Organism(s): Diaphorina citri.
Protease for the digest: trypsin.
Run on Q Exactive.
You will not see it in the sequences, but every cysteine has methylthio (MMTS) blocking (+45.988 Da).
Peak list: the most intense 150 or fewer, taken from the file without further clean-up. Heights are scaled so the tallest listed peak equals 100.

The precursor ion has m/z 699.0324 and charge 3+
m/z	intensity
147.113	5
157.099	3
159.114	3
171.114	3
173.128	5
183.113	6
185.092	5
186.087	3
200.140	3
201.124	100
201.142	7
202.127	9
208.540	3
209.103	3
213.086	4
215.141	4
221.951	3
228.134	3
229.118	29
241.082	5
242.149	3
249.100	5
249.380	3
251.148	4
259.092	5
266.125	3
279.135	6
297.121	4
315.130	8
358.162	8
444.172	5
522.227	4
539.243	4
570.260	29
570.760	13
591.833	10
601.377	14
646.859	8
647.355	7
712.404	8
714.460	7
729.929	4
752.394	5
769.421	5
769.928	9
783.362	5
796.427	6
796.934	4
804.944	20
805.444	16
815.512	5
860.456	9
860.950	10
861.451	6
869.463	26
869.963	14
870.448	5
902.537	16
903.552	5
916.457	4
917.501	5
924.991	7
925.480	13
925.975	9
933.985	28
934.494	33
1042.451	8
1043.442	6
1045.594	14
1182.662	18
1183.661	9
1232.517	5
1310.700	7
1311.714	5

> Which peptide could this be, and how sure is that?
DLEEANIQHE(me)STLANLRK
Certainty: fairly high, 90%

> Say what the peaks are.
y1 at 147.113; y5 at 601.377; y6 at 714.460; y7 at 815.512; y8 at 902.537; y9 at 1045.594; y10 at 1182.662; y10(2+) at 591.833; y11 at 1310.700; y12(2+) at 712.404; y13(2+) at 769.421; y14(2+) at 804.944; y15(2+) at 869.463; y16(2+) at 933.985; b2 at 229.118; b3 at 358.162; b14(2+) at 783.362; y3-NH3(2+) at 200.140; y11-H2O(2+) at 646.859; y14-NH3(2+) at 796.427; y15-H2O(2+) at 860.456; y15-NH3(2+) at 860.950; y16-H2O(2+) at 924.991; y16-NH3(2+) at 925.480; a2 at 201.124; internal-AN at 186.087; internal-TL at 215.141; internal-NI at 228.134; internal-EE-H2O at 241.082; internal-IQ at 242.149; internal-EE at 259.092; internal-QH at 266.125; internal-EAN-H2O at 297.121; internal-EAN at 315.130; internal-EEAN at 444.172; a2 M+1 at 202.127; y11-H2O(2+) M+1 at 647.355; y14-NH3(2+) M+1 at 796.934; y14(2+) M+1 at 805.444; y15-NH3(2+) M+1 at 861.451; y15(2+) M+1 at 869.963; y16-NH3(2+) M+1 at 925.975; y16(2+) M+1 at 934.494; y10 M+1 at 1183.661; y11 M+1 at 1311.714

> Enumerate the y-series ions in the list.
y1, y5, y6, y7, y8, y9, y10, y11, y12, y13, y14, y15 and y16.

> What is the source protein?
Myosin heavy chain, muscle-like (LOC103520899, A0A3Q0JGS7), residues 137 to 154; it is shared, with other genes numbering 2.

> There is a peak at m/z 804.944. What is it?
The peak at m/z 804.944 is y14(2+): the last 14 residues (ANIQHESTLANLRK), charge 2+.